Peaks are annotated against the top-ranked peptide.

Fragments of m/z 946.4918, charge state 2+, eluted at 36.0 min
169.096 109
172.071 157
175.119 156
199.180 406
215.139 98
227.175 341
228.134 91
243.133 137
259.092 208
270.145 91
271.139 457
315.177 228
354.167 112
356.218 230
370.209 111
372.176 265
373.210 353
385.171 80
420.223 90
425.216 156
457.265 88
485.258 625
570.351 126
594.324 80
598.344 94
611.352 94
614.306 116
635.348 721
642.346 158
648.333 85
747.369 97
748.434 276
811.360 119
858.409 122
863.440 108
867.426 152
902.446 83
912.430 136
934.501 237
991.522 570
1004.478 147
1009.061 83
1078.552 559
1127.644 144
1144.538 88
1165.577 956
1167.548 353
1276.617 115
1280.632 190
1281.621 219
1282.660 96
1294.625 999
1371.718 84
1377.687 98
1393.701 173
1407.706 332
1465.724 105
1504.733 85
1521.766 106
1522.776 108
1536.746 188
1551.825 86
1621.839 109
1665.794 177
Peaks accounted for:
- y1, 175.119
- a2, 199.180
- internal IE-CO, 215.139
- b2, 227.175
- internal IE, 243.133
- internal EE, 259.092
- internal IEE-H2O, 354.167
- b3, 356.218
- internal IEE, 372.176
- y3, 425.216
- a4, 457.265
- b4, 485.258
- a5, 570.351
- b5, 598.344
- y5, 635.348
- y6, 748.434
- y8, 934.501
- y9, 991.522
- y10, 1078.552
- b11, 1144.538
- y11, 1165.577
- y12-H2O, 1276.617
- y12, 1294.625
- y13, 1407.706
- y14, 1536.746
- y15, 1665.794
Proposed peptide: LIEEIESSGGELPLSYR
Estimated probability: 0.90
Calculated mass: 1890.9575 Da; Error: +6.1 ppm; Bonds covered: 12 of 16; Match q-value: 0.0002; Order not shown by the fragments: G10-E11, P13-L14, S15-Y16

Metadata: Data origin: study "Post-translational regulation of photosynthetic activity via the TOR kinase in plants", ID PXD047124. The sample was sourced from Nicotiana benthamiana. The sample: material: leaf; treatment: biotin labelling; time: 2 h; extract: streptavidin enrichment of biotinylated proteins. Protease: trypsin. Instrument and fragmentation method: Q Exactive, HCD.